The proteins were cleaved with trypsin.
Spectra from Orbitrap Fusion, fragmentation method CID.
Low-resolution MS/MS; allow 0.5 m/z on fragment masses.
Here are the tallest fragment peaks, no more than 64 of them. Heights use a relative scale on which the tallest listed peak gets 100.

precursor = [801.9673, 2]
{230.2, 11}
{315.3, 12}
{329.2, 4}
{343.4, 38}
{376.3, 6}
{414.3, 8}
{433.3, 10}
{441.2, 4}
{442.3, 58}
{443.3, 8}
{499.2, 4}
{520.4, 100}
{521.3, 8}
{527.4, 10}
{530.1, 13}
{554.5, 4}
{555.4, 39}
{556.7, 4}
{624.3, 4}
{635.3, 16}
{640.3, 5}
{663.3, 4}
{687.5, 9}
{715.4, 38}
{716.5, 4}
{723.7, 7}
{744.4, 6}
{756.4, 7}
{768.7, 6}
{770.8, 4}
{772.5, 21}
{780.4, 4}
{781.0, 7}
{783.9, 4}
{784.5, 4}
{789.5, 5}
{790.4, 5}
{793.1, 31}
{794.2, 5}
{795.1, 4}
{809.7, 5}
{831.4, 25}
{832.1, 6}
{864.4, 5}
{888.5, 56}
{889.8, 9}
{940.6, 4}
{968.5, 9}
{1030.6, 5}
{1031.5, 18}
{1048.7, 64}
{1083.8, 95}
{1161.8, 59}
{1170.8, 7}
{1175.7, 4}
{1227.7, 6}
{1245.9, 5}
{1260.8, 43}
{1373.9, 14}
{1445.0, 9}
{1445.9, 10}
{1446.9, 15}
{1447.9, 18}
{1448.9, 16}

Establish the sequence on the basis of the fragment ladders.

Precursor m/z 801.9673, charge 2+, neutral mass 1601.920 Da.

The y series goes from the C-terminus, and its starting value is water plus a proton (19.018):
y1 376.3: +357.3 = K(+229.16)
y2 433.3: +57.0 = G
y3 520.4: +87.1 = S
y4 635.3: +114.9 = D
y6 831.4: +196.1 = maybe P + V; order not shown
y7 888.5: +57.1 = G
y8 1048.7: +160.2 = C(+57.02)
y9 1161.8: +113.1 = L/I
y10 1260.8: +99.0 = V
MH+ minus the last y ion: 342.1 = L/I with the terminal +229.16

b ladder as read from the N-terminus, with a proton (1.007) as the base:
b1 343.4: +342.4 = L/I with the terminal +229.16
b2 442.3: +98.9 = V
b3 555.4: +113.1 = L/I
b4 715.4: +160.0 = C(+57.02)
b5 772.5: +57.1 = G
b7 968.5: +196.0 = maybe P + V; order not shown
b8 1083.8: +115.3 = D
b9 1170.8: +87.0 = S
b10 1227.7: +56.9 = G
Between the last b ion and the whole peptide (MH+ - H2O): 357.2 = K(+229.16)

Reading, N- to C-terminus: [+229.1629]-LVLC[+57.0215]G[gap 196.0]DSGK[+229.1629] (unresolved stretches are given as masses). I and L are not distinguished.

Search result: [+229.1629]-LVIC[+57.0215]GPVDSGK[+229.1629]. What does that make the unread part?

PV weighs 196.121, for the gap of 196.0.
The peptide's calculated mass is 1601.922 Da.

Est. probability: 99%
Labelled peaks: y1 +K[+229.1629] (376.3), y2 +G (433.3), y3 +S (520.4), y4 +D (635.3), y6 +PV (831.4), y7 +G (888.5), y8 +C[+57.0215] (1048.7), y9 +I (1161.8), y10 +V (1260.8), b1 +[+229.1629]-L (343.4), b2 +V (442.3), b3 +I (555.4), b4 +C[+57.0215] (715.4), b5 +G (772.5), b7 +PV (968.5), b8 +D (1083.8), b9 +S (1170.8), b10 +G (1227.7), y8-H2O (1030.6), y8-NH3 (1031.5), a1 (315.3), a2 (414.3), a3 (527.4), a4 (687.5), a5 (744.4), a7 (940.6), precursor-H2O 2+ (793.1), b2 13C (443.3), y3 13C (521.3)